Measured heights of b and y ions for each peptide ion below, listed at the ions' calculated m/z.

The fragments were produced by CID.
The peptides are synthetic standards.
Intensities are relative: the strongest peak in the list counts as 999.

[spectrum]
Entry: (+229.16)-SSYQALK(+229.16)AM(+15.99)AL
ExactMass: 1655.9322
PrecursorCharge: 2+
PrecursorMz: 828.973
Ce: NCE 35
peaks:
(317.202;40) b1
(404.234;30) b2
(446.280;20) y6^2
(481.799;30) y7^2
(545.828;20) y8^2
(567.298;30) b3
(618.871;509) b7^2
(627.360;100) y9^2
(654.390;400) b8^2
(670.876;50) y10^2
(695.356;290) b4
(727.908;579) b9^2
(763.426;999) b10^2
(766.393;150) b5
(778.469;140) y5
(879.477;90) b6
(891.553;50) y6
(962.591;80) y7
(1090.649;40) y8
(1236.735;30) b7
(1253.713;30) y9
(1307.772;10) b8
(1454.808;10) b9

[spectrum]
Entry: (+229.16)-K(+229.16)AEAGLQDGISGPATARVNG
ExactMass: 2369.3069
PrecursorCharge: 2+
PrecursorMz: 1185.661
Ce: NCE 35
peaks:
(445.252;10) y4
(516.289;10) y5
(587.428;140) b1
(617.337;10) y6
(658.465;60) b2
(671.839;10) y14^2
(688.374;10) y7
(721.424;10) b10^2
(728.381;10) y15^2
(756.892;20) y16^2
(785.426;40) y8
(787.508;120) b3
(793.451;20) b12^2
(842.448;70) y9
(858.545;80) b4
(877.496;20) b14^2
(892.450;10) y19^2
(915.566;60) b5
(928.020;30) b15^2
(929.480;80) y10
(963.538;30) b16^2
(1028.651;90) b6
(1041.589;70) b17^2
(1042.564;30) y11
(1091.123;60) b18^2
(1099.585;999) y12
(1148.145;180) b19^2
(1156.709;80) b7
(1214.612;30) y13
(1271.736;919) b8
(1328.757;40) b9
(1342.671;30) y14
(1441.842;60) b10
(1455.755;20) y15
(1512.776;60) y16
(1528.874;40) b11
(1583.814;80) y17
(1585.895;30) b12
(1712.856;30) y18
(1753.985;10) b14
(1783.893;60) y19

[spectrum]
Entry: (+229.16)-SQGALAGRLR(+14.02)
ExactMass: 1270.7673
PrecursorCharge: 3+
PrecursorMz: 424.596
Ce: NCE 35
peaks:
(189.135;280) y1
(229.664;20) y3^2
(258.174;50) y4^2
(293.693;110) y5^2
(302.219;120) y2
(317.202;60) b1
(350.235;160) y6^2
(385.753;30) y7^2
(414.264;190) y8^2
(445.261;60) b2
(458.320;20) y3
(478.293;120) y9^2
(485.785;639) b8^2
(502.282;430) b3
(515.341;160) y4
(542.327;300) b9^2
(573.319;999) b4
(586.378;180) y5
(686.403;260) b5
(699.462;40) y6
(757.441;30) b6
(814.462;20) b7

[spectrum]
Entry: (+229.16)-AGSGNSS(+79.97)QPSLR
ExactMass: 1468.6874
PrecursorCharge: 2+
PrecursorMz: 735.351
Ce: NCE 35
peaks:
(288.203;10) y2
(301.207;30) b1
(358.229;20) b2
(375.235;10) y3
(384.176;10) y6^2
(427.692;20) y7^2
(445.261;30) b3
(472.288;290) y4
(484.714;10) y8^2
(502.282;30) b4
(513.224;50) y9^2
(556.740;20) y10^2
(585.251;30) y11^2
(600.346;280) y5
(616.325;160) b5
(703.357;999) b6
(767.345;30) y6
(854.377;20) y7
(870.356;10) b7
(968.420;20) y8
(998.414;30) b8
(1025.441;30) y9
(1095.467;20) b9
(1112.473;20) y10
(1169.495;20) y11
(1295.583;50) b11

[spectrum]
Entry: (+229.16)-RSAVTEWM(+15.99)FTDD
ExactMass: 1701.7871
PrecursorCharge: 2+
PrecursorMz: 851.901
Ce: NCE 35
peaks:
(350.119;10) y3
(386.271;20) b1
(437.253;40) b6^2
(497.188;20) y4
(530.293;80) b7^2
(544.340;20) b3
(603.811;150) b8^2
(643.409;80) b4
(644.223;40) y5
(677.345;110) b9^2
(727.869;100) b10^2
(744.457;90) b5
(785.382;999) b11^2
(830.303;110) y6
(873.499;200) b6
(1059.578;100) b7
(1060.393;50) y8
(1206.614;40) b8
(1353.682;20) b9

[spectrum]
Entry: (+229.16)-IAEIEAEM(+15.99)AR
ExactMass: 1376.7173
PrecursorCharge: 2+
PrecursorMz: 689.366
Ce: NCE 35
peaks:
(246.156;40) y2
(343.254;400) b1
(393.191;220) y3
(414.291;260) b2
(522.234;30) y4
(543.334;599) b3
(593.271;569) y5
(656.418;949) b4
(722.314;140) y6
(785.461;999) b5
(835.398;400) y7
(856.498;250) b6
(964.440;230) y8
(985.540;689) b7
(1035.478;769) y9
(1132.576;120) b8
(1203.613;150) b9

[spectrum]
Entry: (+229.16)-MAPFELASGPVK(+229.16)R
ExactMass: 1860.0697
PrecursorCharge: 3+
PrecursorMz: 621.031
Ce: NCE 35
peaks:
(361.211;262) b1
(364.753;111) y4^2
(393.263;40) y5^2
(432.248;323) b2
(436.779;111) y6^2
(472.298;151) y7^2
(529.301;999) b3
(593.361;202) y9^2
(666.896;50) y10^2
(676.369;121) b4
(715.422;827) y11^2
(728.498;111) y4
(750.940;696) y12^2
(785.519;101) y5
(805.412;737) b5
(843.986;343) b12^2
(872.552;182) y6
(918.496;101) b6
(943.589;61) y7
(989.533;50) b7
(1056.673;30) y8
(1076.565;40) b8
(1133.586;40) b9
(1429.836;10) y11

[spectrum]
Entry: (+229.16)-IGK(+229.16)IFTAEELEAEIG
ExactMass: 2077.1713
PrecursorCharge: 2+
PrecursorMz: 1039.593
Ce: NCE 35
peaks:
(343.254;10) b1
(400.276;50) b2
(595.389;20) b7^2
(631.330;10) y6
(659.910;40) b8^2
(724.432;140) b9^2
(757.534;10) b3
(760.372;10) y7
(780.974;300) b10^2
(839.959;10) y13^2
(845.495;340) b11^2
(870.618;20) b4
(881.014;390) b12^2
(945.535;999) b13^2
(960.452;10) y9
(1002.077;230) b14^2
(1017.686;70) b5
(1061.500;10) y10
(1118.734;20) b6
(1189.771;20) b7
(1318.813;10) b8

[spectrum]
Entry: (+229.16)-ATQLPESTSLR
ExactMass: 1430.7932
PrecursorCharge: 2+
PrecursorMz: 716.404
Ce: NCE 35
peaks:
(288.203;152) y2
(301.207;220) b1
(346.682;34) y6^2
(375.235;34) y3
(402.255;135) b2
(476.283;17) y4
(515.780;34) y9^2
(530.314;660) b3
(563.315;643) y5
(643.398;999) b4
(692.357;169) y6
(789.410;863) y7
(869.493;508) b6
(902.494;339) y8
(956.525;68) b7
(1030.553;169) y9
(1057.573;68) b8
(1131.600;423) y10
(1144.605;135) b9
(1257.689;186) b10

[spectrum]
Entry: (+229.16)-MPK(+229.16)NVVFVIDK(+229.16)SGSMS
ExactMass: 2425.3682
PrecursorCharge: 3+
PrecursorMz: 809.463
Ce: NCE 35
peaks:
(361.211;130) b1
(458.263;19) b2
(465.286;222) b4^2
(470.734;19) y7^2
(514.820;426) b5^2
(564.354;611) b6^2
(576.810;37) y9^2
(637.888;999) b7^2
(650.344;37) y10^2
(687.423;796) b8^2
(699.879;222) y11^2
(743.965;370) b9^2
(749.413;37) y12^2
(801.478;222) b10^2
(815.521;19) b3
(825.434;389) y6
(929.564;111) b4
(940.461;314) y7
(980.107;130) b11^2
(985.063;55) y14^2
(1023.623;37) b12^2
(1028.633;37) b5
(1033.590;592) y15^2
(1052.134;37) b13^2
(1053.545;351) y8
(1095.650;74) b14^2
(1127.701;148) b6
(1152.613;166) y9
(1161.170;19) b15^2
(1274.770;37) b7
(1299.682;222) y10
(1373.838;19) b8
(1398.750;92) y11

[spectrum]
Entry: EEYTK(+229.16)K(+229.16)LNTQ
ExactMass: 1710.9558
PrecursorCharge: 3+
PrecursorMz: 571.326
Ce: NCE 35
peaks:
(248.124;297) y2
(259.092;54) b2
(362.167;135) y3
(416.758;108) y5^2
(422.156;216) b3
(440.734;216) b5^2
(475.251;189) y4
(523.203;756) b4
(595.387;108) y6^2
(619.363;378) b6^2
(645.911;270) y7^2
(675.905;972) b7^2
(727.443;189) y8^2
(732.927;945) b8^2
(783.451;999) b9^2
(791.964;54) y9^2
(832.509;135) y5
(880.461;54) b5

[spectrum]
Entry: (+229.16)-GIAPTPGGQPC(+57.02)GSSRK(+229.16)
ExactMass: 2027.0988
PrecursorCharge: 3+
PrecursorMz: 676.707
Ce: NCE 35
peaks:
(287.192;158) b1
(310.208;35) y3^2
(376.276;280) y1
(400.276;386) b2
(462.250;18) y6^2
(471.313;491) b3
(510.777;421) y7^2
(568.366;70) b4
(574.806;105) y8^2
(603.317;123) y9^2
(619.409;35) y3
(631.827;105) y10^2
(669.413;350) b5
(680.354;228) y11^2
(706.441;35) y4
(730.878;70) y12^2
(763.462;491) y5
(766.466;18) b6
(779.404;999) y13^2
(814.922;719) y14^2
(823.488;35) b7
(826.922;158) b15^2
(871.464;105) y15^2
(880.509;70) b8
(923.493;35) y6
(1008.568;210) b9
(1020.546;228) y7
(1105.620;35) b10
(1205.626;35) y9
(1359.700;53) y11
(1557.801;18) y13